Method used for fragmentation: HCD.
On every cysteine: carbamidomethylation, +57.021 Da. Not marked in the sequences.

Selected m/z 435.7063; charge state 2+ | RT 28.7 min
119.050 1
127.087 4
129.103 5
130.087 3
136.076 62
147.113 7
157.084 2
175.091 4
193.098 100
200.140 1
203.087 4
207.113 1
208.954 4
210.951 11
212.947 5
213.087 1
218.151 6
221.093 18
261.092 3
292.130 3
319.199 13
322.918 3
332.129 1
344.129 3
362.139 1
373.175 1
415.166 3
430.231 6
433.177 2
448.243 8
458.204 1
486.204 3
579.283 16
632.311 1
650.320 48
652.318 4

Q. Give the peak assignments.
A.
147.113 → y1
218.151 → y2
319.199 → y3
448.243 → y4
579.283 → y5
650.320 → y6
221.093 → b2
292.130 → b3
129.103 → y1-H2O
130.087 → y1-NH3
200.140 → y2-H2O
430.231 → y4-H2O
632.311 → y6-H2O
193.098 → a2
175.091 → internal-AM-CO
203.087 → internal-AM
261.092 → internal-ME
332.129 → internal-AME
344.129 → internal-MET-H2O
362.139 → internal-MET
433.177 → internal-AMET
136.076 → immonium Y

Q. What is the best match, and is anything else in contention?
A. GYAMETAK 0.99